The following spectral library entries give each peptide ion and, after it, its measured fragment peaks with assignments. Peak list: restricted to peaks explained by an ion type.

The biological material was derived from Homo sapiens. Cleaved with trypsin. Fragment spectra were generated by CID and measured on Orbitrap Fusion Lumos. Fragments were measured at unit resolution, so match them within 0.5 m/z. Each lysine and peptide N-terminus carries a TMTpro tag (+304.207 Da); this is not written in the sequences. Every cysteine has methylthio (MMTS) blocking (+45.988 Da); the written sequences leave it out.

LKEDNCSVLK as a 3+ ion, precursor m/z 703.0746
451.34|581 = y1;
452.33|222 = y1+i;
490.64|120 = b3^2;
548.01|999 = b4^2;
555.73|100 = y7-H2O^2;
564.44|574 = y2;
605.33|178 = b5^2;
663.54|98 = y3;
679.67|156 = b6^2;
697.35|179 = parent-H2O^3;
750.43|105 = y4;
772.55|259 = b8^2;
829.16|352 = b9^2;
845.93|99 = y9^2;
1013.50|235 = y6
Conf.: firm

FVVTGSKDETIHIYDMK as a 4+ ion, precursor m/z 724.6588
451.24|268 = y1;
452.12|64 = y1+i;
555.74|81 = y6^2;
582.40|253 = y2;
632.33|116 = b3-H2O;
641.81|803 = b12^3;
650.41|47 = b3;
664.38|46 = b7^2;
679.42|999 = b13^3 or y3-H2O;
697.39|204 = y3;
715.81|117 = y13^3;
718.50|100 = y9-H2O^2;
733.81|99 = b14^3;
772.18|387 = b15^3;
786.38|43 = b9^2;
815.78|129 = y16^3 or b16^3;
828.03|84 = b10-H2O^2;
837.26|143 = b10^2;
860.50|520 = y4;
861.47|154 = y4+i;
893.48|270 = b11^2;
962.15|87 = b12^2;
973.55|195 = y5;
974.43|37 = y5+i
Conf.: firm

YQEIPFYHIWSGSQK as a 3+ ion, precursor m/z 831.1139
451.35|112 = y1;
468.37|61 = b1;
562.40|39 = y2-NH3;
579.38|90 = y2;
623.76|86 = y8^2 or b7^2;
666.44|100 = y3;
667.44|37 = y3+i;
691.87|571 = b8^2;
723.42|342 = y4;
724.38|90 = y4+i;
725.38|169 = b3;
726.43|55 = b3+i;
748.62|999 = b9^2;
792.49|46 = y5-H2O;
810.49|520 = y5;
811.49|156 = y5+i;
838.51|292 = b4;
839.49|126 = b4+i;
841.72|115 = b10^2;
885.22|326 = b11^2;
913.71|95 = b12^2;
957.19|101 = b13^2;
978.55|43 = y6-H2O;
979.50|52 = y6-NH3;
996.51|693 = y6;
997.48|413 = y6+i;
1021.20|144 = b14^2;
1082.60|115 = b6;
1083.43|55 = b6+i;
1109.60|175 = y7;
1110.58|130 = y7+i;
1245.70|184 = b7
Conf.: firm

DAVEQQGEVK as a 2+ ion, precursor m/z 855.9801
420.30|406 = b1;
434.23|46 = y1-NH3;
451.35|538 = y1;
452.25|40 = y1+i;
491.31|188 = b2;
550.42|380 = y2;
562.35|57 = a3;
590.34|348 = b3;
591.24|46 = b3+i;
679.50|85 = y3;
719.41|315 = b4;
720.38|41 = b4+i;
736.46|397 = y4;
737.42|75 = y4+i;
819.49|124 = a5;
847.22|999 = parent-H2O^2;
864.50|114 = y5;
974.57|56 = y6-H2O;
975.54|500 = b6;
976.58|82 = b6+i;
992.56|247 = y6;
993.53|41 = y6+i;
1032.51|104 = b7;
1103.55|68 = y7-H2O;
1121.63|362 = y7;
1122.63|102 = y7+i;
1161.58|428 = b8;
1162.53|107 = b8+i;
1220.72|167 = y8;
1221.74|39 = y8+i;
1260.67|624 = b9;
1261.66|173 = b9+i;
1291.73|490 = y9;
1292.73|134 = y9+i
Conf.: firm

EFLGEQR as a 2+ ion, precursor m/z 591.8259
175.11|67 = y1;
286.12|80 = y2-NH3;
303.14|740 = y2;
434.23|261 = b1;
472.26|75 = y4-NH3;
489.24|138 = y4;
553.24|107 = a2;
582.93|783 = parent-H2O^2;
694.40|198 = b3;
695.45|78 = b3+i;
749.44|150 = y6;
751.44|191 = b4;
852.46|72 = a5;
880.45|999 = b5;
881.48|149 = b5+i;
1008.54|105 = b6
Conf.: firm